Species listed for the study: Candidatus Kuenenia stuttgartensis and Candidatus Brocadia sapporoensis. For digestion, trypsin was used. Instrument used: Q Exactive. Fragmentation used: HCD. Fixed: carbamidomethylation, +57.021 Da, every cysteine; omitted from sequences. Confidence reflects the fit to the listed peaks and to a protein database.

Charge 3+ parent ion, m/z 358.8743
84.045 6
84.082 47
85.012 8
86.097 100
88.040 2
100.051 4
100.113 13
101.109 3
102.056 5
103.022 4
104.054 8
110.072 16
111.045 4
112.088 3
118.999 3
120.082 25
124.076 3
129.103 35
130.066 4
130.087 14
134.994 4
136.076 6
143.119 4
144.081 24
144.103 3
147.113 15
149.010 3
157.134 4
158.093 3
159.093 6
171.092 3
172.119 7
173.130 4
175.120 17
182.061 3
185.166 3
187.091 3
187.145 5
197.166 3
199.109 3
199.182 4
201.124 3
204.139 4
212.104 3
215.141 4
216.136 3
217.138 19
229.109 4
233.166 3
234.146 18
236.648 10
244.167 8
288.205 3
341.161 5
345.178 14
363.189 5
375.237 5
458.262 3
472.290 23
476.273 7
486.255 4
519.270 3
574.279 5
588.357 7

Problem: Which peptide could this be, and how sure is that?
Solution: KLDELLESK
Match confidence: 99%

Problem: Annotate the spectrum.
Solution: {"84.045": "immonium E-H2O", "84.082": "immonium K-NH3", "86.097": "immonium L/I", "88.040": "immonium D", "101.109": "a1", "102.056": "immonium E", "129.103": "y1-H2O", "130.087": "y1-NH3", "147.113": "y1", "216.136": "y2-H2O", "234.146": "y2", "345.178": "y3-H2O", "363.189": "y3", "458.262": "y4-H2O", "476.273": "y4", "486.255": "b4"}

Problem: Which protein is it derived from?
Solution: Putative hydroxylamine oxidoreductase hao (hao, Q1Q5N7, Kuenenia stuttgartiensis), residues 541 to 549.

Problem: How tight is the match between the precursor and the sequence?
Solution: theoretical_mz=358.8729; error=+3.9 ppm.

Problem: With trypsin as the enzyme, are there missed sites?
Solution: The peptide has 1, after K1.